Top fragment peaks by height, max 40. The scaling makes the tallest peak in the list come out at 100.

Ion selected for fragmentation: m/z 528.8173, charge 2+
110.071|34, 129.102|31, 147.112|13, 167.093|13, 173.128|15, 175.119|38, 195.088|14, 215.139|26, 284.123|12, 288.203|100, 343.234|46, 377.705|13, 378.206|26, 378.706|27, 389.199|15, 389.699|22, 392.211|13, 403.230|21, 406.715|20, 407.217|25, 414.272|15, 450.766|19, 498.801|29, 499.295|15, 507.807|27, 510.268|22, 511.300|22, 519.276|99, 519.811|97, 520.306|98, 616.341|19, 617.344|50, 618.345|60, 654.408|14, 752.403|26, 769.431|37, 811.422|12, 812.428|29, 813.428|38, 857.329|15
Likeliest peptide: RILRDDIR - 99%
Mods: none; Molecular formula: C44H81N17O13; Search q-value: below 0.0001; Protein match: DNA polymerase III delta' subunit (Amuc_0612, B2UPH2); Protein's organism: Akkermansia muciniphila
Peaks accounted for: y2 at 288.203, precursor-NH3(2+) at 520.306, precursor-H2O(2+) at 519.811, y1 at 175.119, b6 at 769.431, b6-NH3 at 752.403, y3 at 403.230, y7(2+) at 450.766, b5 at 654.408

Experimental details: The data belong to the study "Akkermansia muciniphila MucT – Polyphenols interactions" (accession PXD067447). Taxonomy: Akkermansia muciniphila ATCC BAA-835. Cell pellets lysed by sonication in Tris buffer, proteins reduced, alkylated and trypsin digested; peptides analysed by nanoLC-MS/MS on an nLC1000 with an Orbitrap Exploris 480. Sample details: strain: MucT (ATCC BAA-835); material: cells; medium: basal medium; treatment: vehicle control; time: 21 h. The sample was digested using trypsin. For these measurements the instrument was Orbitrap Exploris 480 and fragmentation was done by HCD.